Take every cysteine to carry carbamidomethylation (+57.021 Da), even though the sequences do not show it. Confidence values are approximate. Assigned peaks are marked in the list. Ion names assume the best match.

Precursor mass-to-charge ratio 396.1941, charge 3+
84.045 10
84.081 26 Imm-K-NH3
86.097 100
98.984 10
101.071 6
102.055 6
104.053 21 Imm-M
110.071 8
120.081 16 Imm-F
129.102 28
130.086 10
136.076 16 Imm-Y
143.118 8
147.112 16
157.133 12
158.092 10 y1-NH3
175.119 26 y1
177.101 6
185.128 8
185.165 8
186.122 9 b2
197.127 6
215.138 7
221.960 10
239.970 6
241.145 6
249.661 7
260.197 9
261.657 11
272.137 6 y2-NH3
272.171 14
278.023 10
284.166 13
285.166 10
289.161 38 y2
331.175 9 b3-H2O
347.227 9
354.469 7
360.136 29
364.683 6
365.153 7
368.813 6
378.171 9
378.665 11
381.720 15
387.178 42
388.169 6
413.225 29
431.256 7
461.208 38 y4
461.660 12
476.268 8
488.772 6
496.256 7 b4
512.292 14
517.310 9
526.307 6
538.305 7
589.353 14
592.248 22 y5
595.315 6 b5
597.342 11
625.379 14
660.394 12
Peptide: GKYFVMGDNR, 0.99
Theoretical neutral mass: 1185.5601 Da
Mass error: +0.3 ppm
Intensity explained: 28%
Backbone bonds with an ion: 6 of 9
Source protein: Signal peptidase I (BATR1942_04970, A0ABM5LVM0)
Precursor neutral mass: 1185.560 Da
Likely interfering peptide: RQQIAIESLK [z=3] - y1 147.112, y2 260.197, b2 285.166, y3 347.227, b3 413.225, y4 476.268, b4 526.307, y5 589.353, b5 597.342, y6 660.394

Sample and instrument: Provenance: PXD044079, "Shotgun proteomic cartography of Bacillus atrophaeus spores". Sample origin: Bacillus atrophaeus ATCC 9372. Conditions of this sample: strain: ATCC 9372; material: spores; extract: SDS-PAGE single band, trypsin digest. Cleaved with trypsin. The mass spectrometer used for acquisition was Q Exactive HF.